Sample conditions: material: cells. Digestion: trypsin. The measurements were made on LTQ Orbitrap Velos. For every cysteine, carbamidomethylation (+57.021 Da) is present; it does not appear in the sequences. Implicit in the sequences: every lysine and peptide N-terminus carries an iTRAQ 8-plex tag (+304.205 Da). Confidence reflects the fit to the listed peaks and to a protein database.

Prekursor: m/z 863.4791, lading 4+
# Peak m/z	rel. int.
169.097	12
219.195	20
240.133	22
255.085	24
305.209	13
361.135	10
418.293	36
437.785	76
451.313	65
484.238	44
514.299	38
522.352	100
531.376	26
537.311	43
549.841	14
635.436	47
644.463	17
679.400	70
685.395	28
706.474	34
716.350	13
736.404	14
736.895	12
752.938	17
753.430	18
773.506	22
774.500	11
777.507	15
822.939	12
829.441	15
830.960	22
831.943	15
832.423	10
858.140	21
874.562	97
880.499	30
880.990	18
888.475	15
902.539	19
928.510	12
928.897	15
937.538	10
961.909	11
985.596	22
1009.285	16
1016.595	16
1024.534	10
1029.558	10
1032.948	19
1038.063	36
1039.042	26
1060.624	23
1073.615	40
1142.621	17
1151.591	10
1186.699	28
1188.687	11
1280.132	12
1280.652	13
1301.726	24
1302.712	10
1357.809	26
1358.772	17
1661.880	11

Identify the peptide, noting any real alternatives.
LLLEENGIDSTGDLATFPSLGEPAAIAK, probability 0.99

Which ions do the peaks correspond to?
169.097 → internal-PA
240.133 → internal-PAA
305.209 → whole tag
361.135 → internal-DSTG
418.293 → b1
437.785 → y6(2+)
451.313 → y1
484.238 → internal-PSLGE
522.352 → y2
531.376 → b2
635.436 → y3
644.463 → b3
679.400 → y11(2+)
706.474 → y4
752.938 → y12(2+)
773.506 → b4
777.507 → y5
874.562 → y6
902.539 → b5
985.596 → y7-H2O
1016.595 → b6
1060.624 → y8
1073.615 → b7
1186.699 → b8
1301.726 → b9
1357.809 → y11
1661.880 → b13